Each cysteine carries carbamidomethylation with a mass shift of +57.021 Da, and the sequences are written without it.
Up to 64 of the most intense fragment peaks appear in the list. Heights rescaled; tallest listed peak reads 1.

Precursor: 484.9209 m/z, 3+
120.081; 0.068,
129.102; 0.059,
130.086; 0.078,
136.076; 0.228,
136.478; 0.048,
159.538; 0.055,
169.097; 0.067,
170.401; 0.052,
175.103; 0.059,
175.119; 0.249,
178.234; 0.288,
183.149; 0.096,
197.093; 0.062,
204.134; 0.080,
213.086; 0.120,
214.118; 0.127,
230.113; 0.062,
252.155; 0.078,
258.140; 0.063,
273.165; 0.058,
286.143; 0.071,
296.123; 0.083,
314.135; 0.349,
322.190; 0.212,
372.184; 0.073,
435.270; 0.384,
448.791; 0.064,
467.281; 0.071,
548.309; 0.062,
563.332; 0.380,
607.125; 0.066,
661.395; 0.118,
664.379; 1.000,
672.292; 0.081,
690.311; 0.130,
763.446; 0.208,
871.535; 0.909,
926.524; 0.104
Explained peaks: 175.119 -> y1+, 322.190 -> y2+, 435.270 -> y3+, 563.332 -> y4+, 664.379 -> y5+, 763.446 -> y6+, 926.524 -> y7+, 214.118 -> b2+, 690.311 -> b6+, 197.093 -> b2-NH3+, 672.292 -> b6-H2O+, 213.086 -> PD internal, 230.113 -> TQ internal, 296.123 -> PDT-H2O internal, 314.135 -> PDT internal, 120.081 -> immonium F, 136.076 -> immonium Y
Putative peptide: VNPDTYVTQIFR
Confidence: almost certain
Not ruled out: none
Mods: none | Molecular formula: C66H101N17O20 | Calculated monoisotopic mass: 1451.7409 Da | Mass error: -0.0 ppm | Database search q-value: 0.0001 | Measured neutral mass: 1451.741 Da | Order taken from the database: V1-N2, P3-T5

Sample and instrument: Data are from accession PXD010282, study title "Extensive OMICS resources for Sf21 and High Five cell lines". Species in the dataset: Spodoptera frugiperda and Trichoplusia ni. Protein digestion was performed with trypsin. The software merged each recognised isotope cluster into one peak at charge 1.